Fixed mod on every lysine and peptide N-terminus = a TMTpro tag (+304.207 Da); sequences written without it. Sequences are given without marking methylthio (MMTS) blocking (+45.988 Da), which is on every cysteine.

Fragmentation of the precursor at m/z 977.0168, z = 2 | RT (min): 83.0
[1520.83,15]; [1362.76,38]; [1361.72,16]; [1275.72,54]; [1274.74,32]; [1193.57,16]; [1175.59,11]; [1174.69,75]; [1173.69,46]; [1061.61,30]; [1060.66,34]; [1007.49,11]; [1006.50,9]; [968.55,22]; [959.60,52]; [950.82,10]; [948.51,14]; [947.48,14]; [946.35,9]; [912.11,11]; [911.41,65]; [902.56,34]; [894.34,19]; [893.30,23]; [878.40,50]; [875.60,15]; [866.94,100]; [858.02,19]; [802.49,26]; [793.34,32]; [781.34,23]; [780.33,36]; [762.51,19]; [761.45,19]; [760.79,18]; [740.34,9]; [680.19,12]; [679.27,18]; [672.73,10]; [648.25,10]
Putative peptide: INTQWLLTSGTTEAN (fairly high, 90%)
Mods: only the fixed ones
Chemical formula: C79[13C]7H138N20[15N]2O29
Calculated monoisotopic mass: 1952.0176 Da
Share of listed intensity explained: 25%
From protein: Streptavidin (P22629)
Termini: one end was not made by the enzyme
Stretches of unproven order: I1-Q4, G10-N15
Labelled peaks:
679.27  y7
780.33  y8
893.30  y9
1006.50  y10
761.45  b4
947.48  b5
1060.66  b6
1173.69  b7
1274.74  b8
1361.72  b9
781.34  y8 M+1

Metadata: Species: Homo sapiens. Recorded for this sample: strain: neuroblastoma cell line expressing inducible ALK-BirA*; material: cells; extract: streptavidin pull-down of biotinylated proteins. The digest was prepared with trypsin. Acquisition details: instrument Orbitrap Fusion Lumos, fragmentation CID. Fragment masses are of low resolution, good to about 0.5 m/z.